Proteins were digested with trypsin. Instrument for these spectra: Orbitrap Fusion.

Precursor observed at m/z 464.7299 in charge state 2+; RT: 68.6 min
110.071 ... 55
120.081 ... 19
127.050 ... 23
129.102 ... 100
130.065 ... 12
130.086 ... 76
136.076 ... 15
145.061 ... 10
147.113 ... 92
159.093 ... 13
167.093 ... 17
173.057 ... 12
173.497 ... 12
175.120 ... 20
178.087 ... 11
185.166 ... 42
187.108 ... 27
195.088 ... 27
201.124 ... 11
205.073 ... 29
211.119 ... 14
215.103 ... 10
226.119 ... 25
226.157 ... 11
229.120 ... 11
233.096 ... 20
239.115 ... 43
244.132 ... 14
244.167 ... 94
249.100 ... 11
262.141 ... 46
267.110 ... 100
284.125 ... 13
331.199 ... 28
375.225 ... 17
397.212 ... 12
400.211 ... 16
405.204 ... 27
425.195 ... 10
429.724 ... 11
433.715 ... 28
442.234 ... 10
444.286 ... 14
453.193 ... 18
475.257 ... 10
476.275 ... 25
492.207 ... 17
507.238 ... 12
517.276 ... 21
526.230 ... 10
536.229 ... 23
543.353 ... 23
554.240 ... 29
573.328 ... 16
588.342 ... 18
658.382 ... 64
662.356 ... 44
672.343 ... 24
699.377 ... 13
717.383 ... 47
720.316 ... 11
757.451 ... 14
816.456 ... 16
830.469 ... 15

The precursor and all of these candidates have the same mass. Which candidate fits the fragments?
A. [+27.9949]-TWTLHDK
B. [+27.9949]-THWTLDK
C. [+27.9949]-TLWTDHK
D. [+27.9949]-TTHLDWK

B, sequence [+27.9949]-THWTLDK. Count of matched b and y ions: 3 for A, 9 for B, 2 for C and 2 for D.

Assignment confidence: 0.85
Assigned peaks: b2 (267.110), y1-H2O (129.102), y1 (147.113), y1-NH3 (130.086), imm H (110.071), y2 (262.141), y5 (662.356), a2 (239.115), b4 (554.240), y4 (476.275), b4-H2O (536.229), b3 (453.193), y3 (375.225), y6 2+ (400.211), y2-H2O (244.132), imm W (159.093), b2-H2O (249.100), a3 (425.195)